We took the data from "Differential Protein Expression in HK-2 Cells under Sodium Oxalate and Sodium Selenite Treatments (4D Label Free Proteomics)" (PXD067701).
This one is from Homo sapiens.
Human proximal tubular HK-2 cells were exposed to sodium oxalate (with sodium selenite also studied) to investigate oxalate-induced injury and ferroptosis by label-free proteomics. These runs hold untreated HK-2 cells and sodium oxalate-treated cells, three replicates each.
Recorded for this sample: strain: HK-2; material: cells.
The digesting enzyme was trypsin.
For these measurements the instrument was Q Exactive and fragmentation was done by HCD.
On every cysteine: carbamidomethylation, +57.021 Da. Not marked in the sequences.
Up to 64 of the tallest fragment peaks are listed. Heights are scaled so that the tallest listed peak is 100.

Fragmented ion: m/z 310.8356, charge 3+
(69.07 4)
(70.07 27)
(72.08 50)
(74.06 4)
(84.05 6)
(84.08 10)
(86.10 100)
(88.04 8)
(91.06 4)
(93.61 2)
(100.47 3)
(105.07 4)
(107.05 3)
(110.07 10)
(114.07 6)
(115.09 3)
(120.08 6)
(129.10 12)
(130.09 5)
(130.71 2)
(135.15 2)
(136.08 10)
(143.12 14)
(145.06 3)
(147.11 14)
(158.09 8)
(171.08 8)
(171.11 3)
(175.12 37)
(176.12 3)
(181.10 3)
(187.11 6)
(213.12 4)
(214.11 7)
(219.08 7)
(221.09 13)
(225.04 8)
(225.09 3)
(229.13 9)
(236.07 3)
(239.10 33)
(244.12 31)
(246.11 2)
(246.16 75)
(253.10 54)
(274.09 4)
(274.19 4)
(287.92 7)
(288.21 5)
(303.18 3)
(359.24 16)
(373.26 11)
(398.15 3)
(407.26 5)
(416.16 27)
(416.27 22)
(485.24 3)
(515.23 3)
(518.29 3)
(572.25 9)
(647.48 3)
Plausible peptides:
1. DHYVGIAR, very high, 99%
Modified residues: none | Chemical formula: C41H63N13O12 | Calculated monoisotopic mass: 929.4719 Da | Share of listed intensity explained: 59% | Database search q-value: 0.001 | Species: Homo sapiens | Termini: one end was not made by the enzyme
Labelled peaks: 86.10 (Imm-L/I), 246.16 (y(2)), 253.10 (b(2)), 72.08 (Imm-V), 175.12 (y(1)), 416.16 (b(3)), 416.27 (y(4)), 359.24 (y(3)), 136.08 (Imm-Y), 110.07 (Imm-H), 229.13 (y(2)-17), 572.25 (b(5)), 88.04 (a(1)), 158.09 (y(1)-17), 398.15 (b(3)-18), 515.23 (b(4))